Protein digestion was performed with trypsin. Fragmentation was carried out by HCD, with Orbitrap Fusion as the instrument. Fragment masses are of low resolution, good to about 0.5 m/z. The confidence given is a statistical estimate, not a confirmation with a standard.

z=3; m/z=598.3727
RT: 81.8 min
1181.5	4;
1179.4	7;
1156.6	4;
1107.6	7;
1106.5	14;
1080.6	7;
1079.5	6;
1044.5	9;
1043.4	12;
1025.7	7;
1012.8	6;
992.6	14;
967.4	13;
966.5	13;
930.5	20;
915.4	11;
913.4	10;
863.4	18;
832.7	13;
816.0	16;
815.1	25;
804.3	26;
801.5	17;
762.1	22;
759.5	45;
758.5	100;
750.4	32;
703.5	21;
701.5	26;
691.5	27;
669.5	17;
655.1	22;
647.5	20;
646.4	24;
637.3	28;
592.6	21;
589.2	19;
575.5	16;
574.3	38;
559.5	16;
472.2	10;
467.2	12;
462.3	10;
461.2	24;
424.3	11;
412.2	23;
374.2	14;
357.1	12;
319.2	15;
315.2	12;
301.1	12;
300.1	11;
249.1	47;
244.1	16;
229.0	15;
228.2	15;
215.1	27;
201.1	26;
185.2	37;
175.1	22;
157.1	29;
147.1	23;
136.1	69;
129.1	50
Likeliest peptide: KGLLPQILENLLSARK
Posterior probability: 99%
Next best: -
Monoisotopic mass: 1792.0935 Da; Mass error: +1.6 ppm; Matched intensity: 38%; Bond coverage: 11 of 15; From protein: DNA polymerase delta catalytic subunit (Pold1, P52431); Order not fixed by the main ion series: K1-G2, P5-Q6, A14-R15
Peak identities:
1181.5	4 "unknown";
1179.4	7 "unknown";
1156.6	4 "y10";
1107.6	7 "b10 M+1";
1106.5	14 "b10";
1080.6	7 "unknown";
1079.5	6 "unknown";
1044.5	9 "unknown";
1043.4	12 "unknown";
1025.7	7 "y9-18";
1012.8	6 "unknown";
992.6	14 "b9";
967.4	13 "unknown";
966.5	13 "unknown";
930.5	20 "y8";
915.4	11 "unknown";
913.4	10 "unknown";
863.4	18 "b8";
832.7	13 "unknown";
816.0	16 "unknown";
815.1	25 "b15-18^2+";
804.3	26 "y14^2+";
801.5	17 "y7";
762.1	22 "unknown";
759.5	45 "unknown";
758.5	100 "unknown";
750.4	32 "b7";
703.5	21 "unknown";
701.5	26 "b13-18^2+";
691.5	27 "y12^2+";
669.5	17 "unknown";
655.1	22 "unknown";
647.5	20 "unknown";
646.4	24 "unknown";
637.3	28 "b6";
592.6	21 "precursor-18^3+";
589.2	19 "unknown";
575.5	16 "unknown";
574.3	38 "y5";
559.5	16 "unknown";
472.2	10 "unknown";
467.2	12 "unknown";
462.3	10 "y4 M+1";
461.2	24 "y4";
424.3	11 "unknown";
412.2	23 "b4";
374.2	14 "y3";
357.1	12 "y3-17";
319.2	15 "b6^2+";
315.2	12 "unknown";
301.1	12 "unknown";
300.1	11 "unknown";
249.1	47 "unknown";
244.1	16 "unknown";
229.0	15 "unknown";
228.2	15 "unknown";
215.1	27 "unknown";
201.1	26 "unknown";
185.2	37 "unknown";
175.1	22 "unknown";
157.1	29 "unknown";
147.1	23 "y1";
136.1	69 "unknown";
129.1	50 "y1-18"